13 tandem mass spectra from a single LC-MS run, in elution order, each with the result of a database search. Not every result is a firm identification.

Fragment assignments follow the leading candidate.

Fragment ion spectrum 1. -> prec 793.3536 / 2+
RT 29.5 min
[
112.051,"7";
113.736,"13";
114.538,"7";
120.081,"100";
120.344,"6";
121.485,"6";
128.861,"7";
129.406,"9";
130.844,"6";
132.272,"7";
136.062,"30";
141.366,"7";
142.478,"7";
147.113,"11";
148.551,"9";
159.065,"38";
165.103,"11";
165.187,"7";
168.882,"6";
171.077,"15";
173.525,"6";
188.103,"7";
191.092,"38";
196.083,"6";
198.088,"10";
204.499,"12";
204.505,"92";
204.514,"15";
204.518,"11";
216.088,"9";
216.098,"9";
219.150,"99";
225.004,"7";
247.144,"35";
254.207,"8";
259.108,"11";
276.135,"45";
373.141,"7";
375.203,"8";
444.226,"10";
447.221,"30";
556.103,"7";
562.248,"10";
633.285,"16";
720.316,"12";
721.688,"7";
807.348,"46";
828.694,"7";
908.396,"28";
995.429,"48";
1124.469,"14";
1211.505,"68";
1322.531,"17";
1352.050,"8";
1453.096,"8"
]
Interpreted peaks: [(147.113, "y1 +K"), (447.221, "y4 +NAD"), (562.248, "y5 +D"), (633.285, "y6 +A"), (720.316, "y7 +S"), (807.348, "y8 +S"), (908.396, "y9 +T"), (995.429, "y10 +S"), (1124.469, "y11 +E"), (1211.505, "y12 +S"), (247.144, "b2 +VF"), (375.203, "b3 +Q"), (1322.531, "y13-NH3"), (444.226, "b4-H2O"), (219.150, "a2"), (188.103, "internal QS-CO"), (198.088, "internal QS-H2O"), (216.098, "internal QS"), (276.135, "internal FQ"), (120.081, "imm. F")]
Candidate peptides:
- VFQSESTSSADNADK: 99%
Formula: C64H100N18O29; Cleavages seen: 11 of 14

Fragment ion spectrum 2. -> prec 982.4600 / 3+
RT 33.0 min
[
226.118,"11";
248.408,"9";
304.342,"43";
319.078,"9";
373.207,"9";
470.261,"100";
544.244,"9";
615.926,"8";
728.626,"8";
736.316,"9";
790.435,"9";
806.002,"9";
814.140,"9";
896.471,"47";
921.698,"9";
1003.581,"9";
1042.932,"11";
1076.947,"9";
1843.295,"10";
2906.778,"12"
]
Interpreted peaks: [(373.207, "y3 +PEK"), (470.261, "y4 +P"), (896.471, "y8"), (736.316, "b13-H2O 2+")]
Candidate peptides:
- ETESSNEQKPEETSTENKPEVTPPEK via the M+1 peak: 60%
- none of these: 40%

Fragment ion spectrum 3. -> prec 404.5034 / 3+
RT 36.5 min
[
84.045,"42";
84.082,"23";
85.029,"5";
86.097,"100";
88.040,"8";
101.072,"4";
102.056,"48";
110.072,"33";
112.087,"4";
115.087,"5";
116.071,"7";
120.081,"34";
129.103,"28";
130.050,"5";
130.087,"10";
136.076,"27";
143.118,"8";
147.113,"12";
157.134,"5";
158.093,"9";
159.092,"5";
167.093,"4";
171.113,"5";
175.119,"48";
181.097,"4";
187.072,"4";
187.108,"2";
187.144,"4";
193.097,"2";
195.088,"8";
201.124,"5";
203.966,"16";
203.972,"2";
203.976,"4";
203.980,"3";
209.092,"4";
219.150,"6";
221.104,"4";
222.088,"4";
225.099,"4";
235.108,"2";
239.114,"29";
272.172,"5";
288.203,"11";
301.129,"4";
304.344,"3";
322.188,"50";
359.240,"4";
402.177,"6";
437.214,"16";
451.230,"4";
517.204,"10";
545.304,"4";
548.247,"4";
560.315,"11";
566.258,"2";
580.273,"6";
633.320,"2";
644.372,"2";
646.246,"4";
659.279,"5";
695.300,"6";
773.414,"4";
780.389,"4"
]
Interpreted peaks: no assignments
Candidate peptides: unassigned

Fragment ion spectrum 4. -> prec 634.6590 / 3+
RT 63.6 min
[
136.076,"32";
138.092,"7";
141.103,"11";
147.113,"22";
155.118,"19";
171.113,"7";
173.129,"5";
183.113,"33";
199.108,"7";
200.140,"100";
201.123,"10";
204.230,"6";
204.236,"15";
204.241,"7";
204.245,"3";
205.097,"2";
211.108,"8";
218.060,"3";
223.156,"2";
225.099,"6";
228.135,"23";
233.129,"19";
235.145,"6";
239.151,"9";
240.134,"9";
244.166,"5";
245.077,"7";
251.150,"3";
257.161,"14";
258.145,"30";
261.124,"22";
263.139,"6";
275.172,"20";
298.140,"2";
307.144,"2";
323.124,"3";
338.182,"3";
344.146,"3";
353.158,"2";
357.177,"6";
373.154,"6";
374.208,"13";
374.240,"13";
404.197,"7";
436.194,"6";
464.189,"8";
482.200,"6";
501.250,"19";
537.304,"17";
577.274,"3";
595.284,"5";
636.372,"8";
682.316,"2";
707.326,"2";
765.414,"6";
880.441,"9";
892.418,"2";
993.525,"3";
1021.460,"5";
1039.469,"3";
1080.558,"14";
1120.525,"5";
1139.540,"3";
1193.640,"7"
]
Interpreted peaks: [(147.113, "y1 +K"), (275.172, "y2 +Q"), (138.092, "y2 2+"), (374.240, "y3 +V"), (537.304, "y4 +Y"), (636.372, "y5 +V"), (765.414, "y6 +E"), (880.441, "y7 +D"), (993.525, "y8 +L"), (1080.558, "y9 +S"), (1193.640, "y10 +L"), (228.135, "b2 +NL"), (357.177, "b3 +E"), (257.161, "y2-H2O"), (258.145, "y2-NH3"), (374.208, "y6-H2O 2+"), (211.108, "b2-NH3"), (892.418, "b8-NH3"), (1120.525, "b10-NH3"), (200.140, "a2"), (173.129, "internal LS-CO"), (183.113, "internal LS-H2O"), (201.123, "internal LS"), (223.156, "internal HL-CO"), (225.099, "internal SH"), (235.145, "internal VY-CO"), (245.077, "internal DE"), (251.150, "internal HL"), (263.139, "internal VY"), (338.182, "internal SHL"), (344.146, "internal DEV"), (353.158, "internal QSH"), (482.200, "internal EQSH"), (136.076, "imm. Y")]
Candidate peptides:
- NLEQSHLSLDEVYVQK: 75%
- none of these: 25%

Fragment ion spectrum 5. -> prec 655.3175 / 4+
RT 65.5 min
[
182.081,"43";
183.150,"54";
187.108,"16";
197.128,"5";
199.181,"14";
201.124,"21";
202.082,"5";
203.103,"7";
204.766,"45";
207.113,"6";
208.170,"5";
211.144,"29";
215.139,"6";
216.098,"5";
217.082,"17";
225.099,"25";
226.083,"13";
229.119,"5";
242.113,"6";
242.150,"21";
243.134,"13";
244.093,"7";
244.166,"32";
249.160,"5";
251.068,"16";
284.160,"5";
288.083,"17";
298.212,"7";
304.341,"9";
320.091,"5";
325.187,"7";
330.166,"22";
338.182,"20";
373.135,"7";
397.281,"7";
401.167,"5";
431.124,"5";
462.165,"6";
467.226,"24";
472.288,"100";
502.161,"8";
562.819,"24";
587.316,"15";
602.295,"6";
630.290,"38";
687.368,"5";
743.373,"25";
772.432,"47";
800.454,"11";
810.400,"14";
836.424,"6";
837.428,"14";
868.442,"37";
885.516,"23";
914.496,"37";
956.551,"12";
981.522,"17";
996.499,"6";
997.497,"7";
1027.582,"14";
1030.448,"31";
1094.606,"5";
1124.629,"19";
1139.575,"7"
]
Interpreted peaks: [(472.288, "y4"), (587.316, "y5 +D"), (772.432, "y7 +GK"), (885.516, "y8 +I"), (956.551, "y9 +A"), (1027.582, "y10 +A"), (225.099, "b2 +SH"), (338.182, "b3 +L"), (467.226, "b4 +E"), (630.290, "b5 +Y"), (743.373, "b6 +I"), (1030.448, "b9 +GDD"), (602.295, "a5"), (242.150, "internal AIG"), (288.083, "internal GDD"), (320.091, "internal GDM(ox)"), (401.167, "internal IGDD")]
Candidate peptides:
- SHLEYIGDDLEGDM(ox)AAIGKDPVTR: 99%
Formula: C111H176N30O41S; Cleavages seen: 12 of 23

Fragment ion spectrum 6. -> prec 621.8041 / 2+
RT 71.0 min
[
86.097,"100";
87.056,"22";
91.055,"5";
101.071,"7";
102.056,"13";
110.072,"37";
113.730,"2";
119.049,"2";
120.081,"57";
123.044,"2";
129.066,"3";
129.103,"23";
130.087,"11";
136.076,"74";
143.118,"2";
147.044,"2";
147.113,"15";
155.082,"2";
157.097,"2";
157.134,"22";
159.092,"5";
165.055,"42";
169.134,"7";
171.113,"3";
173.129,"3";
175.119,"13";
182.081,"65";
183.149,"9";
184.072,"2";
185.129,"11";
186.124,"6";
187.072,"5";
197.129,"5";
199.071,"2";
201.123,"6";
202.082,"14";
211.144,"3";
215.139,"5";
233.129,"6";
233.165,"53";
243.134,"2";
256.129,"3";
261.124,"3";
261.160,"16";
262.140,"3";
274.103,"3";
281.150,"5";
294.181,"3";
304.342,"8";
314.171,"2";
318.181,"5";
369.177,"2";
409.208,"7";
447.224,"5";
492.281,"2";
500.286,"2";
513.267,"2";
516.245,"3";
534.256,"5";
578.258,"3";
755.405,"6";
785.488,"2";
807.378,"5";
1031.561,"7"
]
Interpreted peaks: [(182.081, "y1 +Y"), (281.150, "y2 +V"), (261.160, "b2 +FI"), (318.181, "b3 +G"), (447.224, "b4 +E"), (534.256, "b5 +S"), (578.258, "y5-H2O"), (516.245, "b5-H2O"), (233.165, "a2"), (143.118, "internal IG-CO"), (171.113, "internal IG"), (173.129, "internal SL-CO"), (184.072, "internal NS-H2O"), (187.072, "internal GE"), (201.123, "internal SL"), (202.082, "internal NS"), (274.103, "internal GES"), (86.097, "imm. L/I"), (87.056, "imm. N"), (102.056, "imm. E"), (120.081, "imm. F"), (136.076, "imm. Y")]
Candidate peptides:
- FIGESLNSNVY: 99%
Formula: C56H83N13O19; Cleavages seen: 6 of 10

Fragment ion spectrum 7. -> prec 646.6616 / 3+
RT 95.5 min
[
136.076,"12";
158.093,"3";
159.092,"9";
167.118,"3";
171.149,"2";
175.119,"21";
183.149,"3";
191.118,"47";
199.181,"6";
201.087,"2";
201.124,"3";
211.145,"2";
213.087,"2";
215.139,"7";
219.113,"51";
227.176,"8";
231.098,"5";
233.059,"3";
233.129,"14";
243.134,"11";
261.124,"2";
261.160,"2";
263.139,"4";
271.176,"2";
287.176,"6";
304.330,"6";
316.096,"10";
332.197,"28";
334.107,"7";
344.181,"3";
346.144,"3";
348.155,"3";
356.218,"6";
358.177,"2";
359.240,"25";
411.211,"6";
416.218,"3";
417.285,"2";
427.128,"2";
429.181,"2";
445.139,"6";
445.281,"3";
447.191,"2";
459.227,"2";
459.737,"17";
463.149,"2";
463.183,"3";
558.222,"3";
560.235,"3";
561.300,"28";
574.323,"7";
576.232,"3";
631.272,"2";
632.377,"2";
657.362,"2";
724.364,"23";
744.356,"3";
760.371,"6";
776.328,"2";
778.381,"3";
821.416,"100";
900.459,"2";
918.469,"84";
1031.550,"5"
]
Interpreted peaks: [(175.119, "y1 +R"), (359.240, "y3 +AI"), (561.300, "y5 +SD"), (724.364, "y6 +Y"), (821.416, "y7 +P"), (411.211, "y7 2+"), (918.469, "y8 +P"), (459.737, "y8 2+"), (1031.550, "y9 +L"), (219.113, "b2 +AF"), (332.197, "b3 +L"), (445.281, "b4 +L"), (574.323, "b5 +E"), (778.381, "b7 +CT"), (158.093, "y1-NH3"), (271.176, "y2-NH3"), (900.459, "y8-H2O"), (760.371, "b7-H2O"), (191.118, "a2"), (417.285, "a4"), (183.149, "internal LP-CO"), (199.181, "internal LL-CO"), (211.145, "internal LP"), (213.087, "internal TE-H2O"), (215.139, "internal LE-CO"), (227.176, "internal LL"), (231.098, "internal TE"), (233.059, "internal EC"), (233.129, "internal PY-CO"), (243.134, "internal LE"), (261.124, "internal PY"), (261.160, "internal FL"), (316.096, "internal ECT-H2O"), (334.107, "internal ECT"), (344.181, "internal TEL"), (346.144, "internal LEC"), (348.155, "internal PYS"), (356.218, "internal LLE"), (358.177, "internal PPY"), (447.191, "internal LECT"), (459.227, "internal LLEC"), (463.149, "internal ECTE"), (463.183, "internal PYSD"), (560.235, "internal PPYSD"), (631.272, "internal PPYSDA"), (136.076, "imm. Y")]
Candidate peptides:
- AFLLECTELPPYSDAIR: 99%
Formula: C88H136N20O27S; Cleavages seen: 12 of 16

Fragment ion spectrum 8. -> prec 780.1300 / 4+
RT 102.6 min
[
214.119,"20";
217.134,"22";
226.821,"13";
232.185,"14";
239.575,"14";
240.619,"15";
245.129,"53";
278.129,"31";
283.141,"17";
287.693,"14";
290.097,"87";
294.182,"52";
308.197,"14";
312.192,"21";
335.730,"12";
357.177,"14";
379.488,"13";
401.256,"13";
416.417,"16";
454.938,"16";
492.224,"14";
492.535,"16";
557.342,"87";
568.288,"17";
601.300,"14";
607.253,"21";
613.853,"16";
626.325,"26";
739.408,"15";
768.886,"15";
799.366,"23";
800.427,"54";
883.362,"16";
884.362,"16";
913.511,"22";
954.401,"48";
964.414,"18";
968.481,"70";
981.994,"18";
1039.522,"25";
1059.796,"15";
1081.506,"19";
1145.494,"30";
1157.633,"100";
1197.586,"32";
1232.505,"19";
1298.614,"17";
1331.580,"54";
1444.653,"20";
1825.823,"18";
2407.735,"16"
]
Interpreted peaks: [(626.325, "y5"), (739.408, "y6 +I"), (968.481, "y9 +GGD"), (1039.522, "y10 +A"), (1197.586, "y12 +SA"), (1145.494, "b10"), (1331.580, "b11 +W"), (1444.653, "b12 +L")]
Candidate peptides:
- VSMDLM(ox)HVTDWLPTLYSAAGGDIHDLNK via the M+2 peak: 45%
- VSM(ox)DLMHVTDWLPTLYSAAGGDIHDLNK via the M+2 peak: 40%
- none of these: 15%
The site of the modification is ambiguous.

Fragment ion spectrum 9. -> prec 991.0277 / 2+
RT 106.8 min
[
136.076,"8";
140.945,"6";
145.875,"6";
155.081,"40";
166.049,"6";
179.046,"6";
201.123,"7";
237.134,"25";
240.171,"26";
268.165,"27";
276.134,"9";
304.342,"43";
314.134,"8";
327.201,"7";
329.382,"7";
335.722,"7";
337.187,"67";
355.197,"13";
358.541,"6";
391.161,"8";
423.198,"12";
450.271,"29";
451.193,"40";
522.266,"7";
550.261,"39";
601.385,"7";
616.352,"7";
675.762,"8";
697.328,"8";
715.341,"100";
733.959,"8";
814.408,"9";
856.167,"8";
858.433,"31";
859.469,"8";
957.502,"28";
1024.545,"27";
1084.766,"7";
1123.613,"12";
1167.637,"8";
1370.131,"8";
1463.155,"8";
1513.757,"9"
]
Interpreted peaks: [(715.341, "y6"), (814.408, "y7 +V"), (1024.545, "y9 +PL"), (1123.613, "y10 +V"), (1513.757, "y13 +FQD"), (155.081, "b2 +PG"), (268.165, "b3 +I"), (355.197, "b4 +S"), (858.433, "b8"), (957.502, "b9 +V"), (1167.637, "b11 +PL"), (697.328, "y6-H2O"), (337.187, "b4-H2O"), (450.271, "b5-H2O"), (240.171, "a3"), (327.201, "a4"), (201.123, "internal IS"), (237.134, "internal HV"), (276.134, "internal FQ"), (314.134, "internal PTD"), (391.161, "internal FQD"), (451.193, "internal PTDH"), (550.261, "internal PTDHV")]
Candidate peptides:
- PGISIFQDVPLVPTDHVF: 90%
Formula: C94H141N21O26; Cleavages seen: 8 of 17

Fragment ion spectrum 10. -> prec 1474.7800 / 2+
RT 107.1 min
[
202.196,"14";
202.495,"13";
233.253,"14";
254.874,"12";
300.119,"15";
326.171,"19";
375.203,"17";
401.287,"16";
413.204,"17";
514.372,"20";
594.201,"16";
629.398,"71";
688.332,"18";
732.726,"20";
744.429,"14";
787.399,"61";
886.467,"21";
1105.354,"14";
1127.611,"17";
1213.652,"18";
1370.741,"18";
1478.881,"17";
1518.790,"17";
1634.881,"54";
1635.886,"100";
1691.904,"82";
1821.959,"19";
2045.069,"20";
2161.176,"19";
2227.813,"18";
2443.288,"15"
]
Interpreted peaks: [(401.287, "y3 +LIR"), (514.372, "y4 +I"), (629.398, "y5 +D"), (744.429, "y6 +D"), (1213.652, "y11"), (1634.881, "y16"), (1691.904, "y17 +G"), (2161.176, "y21"), (300.119, "b3 +SPD"), (413.204, "b4 +L"), (688.332, "b6 +FQ"), (787.399, "b7 +V"), (886.467, "b8 +V"), (1127.611, "b10 +QL"), (2045.069, "y20-NH3"), (326.171, "internal PDL"), (375.203, "internal FQV"), (1635.886, "y16 isotope")]
Candidate peptides:
- SPDLFQVVQLEGPPAGVGNQVADDILIR via the M+1 peak: 90%
Formula: C131H211N35O42; Cleavages seen: 13 of 27

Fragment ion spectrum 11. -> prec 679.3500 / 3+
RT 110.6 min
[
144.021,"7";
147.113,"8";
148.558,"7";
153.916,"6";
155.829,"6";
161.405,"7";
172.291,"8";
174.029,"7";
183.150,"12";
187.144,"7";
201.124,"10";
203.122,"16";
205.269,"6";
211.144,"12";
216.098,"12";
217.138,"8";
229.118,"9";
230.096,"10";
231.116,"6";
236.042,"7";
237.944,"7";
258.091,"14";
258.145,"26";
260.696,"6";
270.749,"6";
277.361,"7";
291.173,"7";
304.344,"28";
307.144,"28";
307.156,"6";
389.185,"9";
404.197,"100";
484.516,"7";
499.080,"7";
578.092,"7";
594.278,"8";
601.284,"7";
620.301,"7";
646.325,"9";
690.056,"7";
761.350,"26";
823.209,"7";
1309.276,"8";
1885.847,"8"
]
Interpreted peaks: [(147.113, "y1 +K"), (307.144, "y2 +C(cam)"), (404.197, "y3 +P"), (646.325, "y5 +EL"), (761.350, "y6 +D"), (258.145, "b3 +SGI"), (389.185, "b4 +M"), (601.284, "b6-H2O"), (183.150, "internal LP-CO"), (201.124, "internal LS"), (203.122, "internal MV-CO"), (211.144, "internal LP"), (216.098, "internal SQ"), (229.118, "internal LD"), (230.096, "internal PC(cam)-CO"), (231.116, "internal MV"), (258.091, "internal PC(cam)")]
Candidate peptides:
- SGIMVMLSQLTLDELPC(cam)K via the M+1 peak: 90%
Formula: C87H151N21O28S3; Cleavages seen: 7 of 17

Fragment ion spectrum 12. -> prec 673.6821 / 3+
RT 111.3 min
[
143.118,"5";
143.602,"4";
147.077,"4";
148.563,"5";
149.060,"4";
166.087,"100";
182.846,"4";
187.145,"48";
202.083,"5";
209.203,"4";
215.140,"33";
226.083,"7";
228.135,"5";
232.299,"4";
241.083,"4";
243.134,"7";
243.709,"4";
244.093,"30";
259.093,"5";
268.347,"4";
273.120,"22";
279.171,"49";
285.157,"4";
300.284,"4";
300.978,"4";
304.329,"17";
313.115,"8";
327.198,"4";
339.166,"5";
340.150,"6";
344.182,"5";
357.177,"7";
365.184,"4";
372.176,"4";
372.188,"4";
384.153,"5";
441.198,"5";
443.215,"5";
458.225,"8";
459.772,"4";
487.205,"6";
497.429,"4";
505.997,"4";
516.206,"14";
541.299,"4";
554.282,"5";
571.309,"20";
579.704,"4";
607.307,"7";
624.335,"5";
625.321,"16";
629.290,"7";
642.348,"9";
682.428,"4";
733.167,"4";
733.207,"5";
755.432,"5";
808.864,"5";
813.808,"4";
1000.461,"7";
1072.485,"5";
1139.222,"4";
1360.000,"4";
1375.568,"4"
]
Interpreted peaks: [(166.087, "y1 +F"), (279.171, "y2 +L"), (215.140, "b2 +TL"), (344.182, "b3 +E"), (458.225, "b4 +N"), (571.309, "b5 +L"), (642.348, "b6 +A"), (755.432, "b7 +L"), (441.198, "b4-NH3"), (554.282, "b5-NH3"), (624.335, "b6-H2O"), (625.321, "b6-NH3"), (187.145, "a2"), (202.083, "internal SN"), (226.083, "internal EN-H2O"), (228.135, "internal NL"), (241.083, "internal EE-H2O"), (243.134, "internal LE"), (244.093, "internal EN"), (259.093, "internal EE"), (273.120, "internal SNA"), (285.157, "internal NAV"), (339.166, "internal LEN-H2O"), (357.177, "internal LEN"), (372.176, "internal LEE"), (372.188, "internal SNAV"), (443.215, "internal ALEE"), (487.205, "internal EEID")]
Candidate peptides:
- TLENLALEEIDQSNAVLF: 90%
Formula: C89H143N21O32; Cleavages seen: 8 of 17

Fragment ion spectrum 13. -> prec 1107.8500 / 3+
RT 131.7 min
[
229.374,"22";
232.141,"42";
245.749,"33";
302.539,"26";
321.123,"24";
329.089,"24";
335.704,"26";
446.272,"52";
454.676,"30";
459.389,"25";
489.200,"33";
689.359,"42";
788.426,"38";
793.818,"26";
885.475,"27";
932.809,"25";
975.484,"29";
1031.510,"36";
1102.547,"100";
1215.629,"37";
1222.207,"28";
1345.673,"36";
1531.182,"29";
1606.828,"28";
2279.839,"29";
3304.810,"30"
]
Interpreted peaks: [(232.141, "y2 +GR"), (446.272, "y4 +TL"), (689.359, "y6 +QD"), (788.426, "y7 +V"), (1031.510, "y9 +NE"), (1102.547, "y10 +A"), (1215.629, "y11 +I"), (489.200, "internal DMLE")]
Candidate peptides:
- VNIDEIEDLQDDMSDMLEIANEVQDTLGR via the M+1 peak: 85%
- none of these: 15%
Formula: C136H222N36O56S2; Cleavages seen: 7 of 28

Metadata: Proteolysis: trypsin. The instrument used was Q Exactive.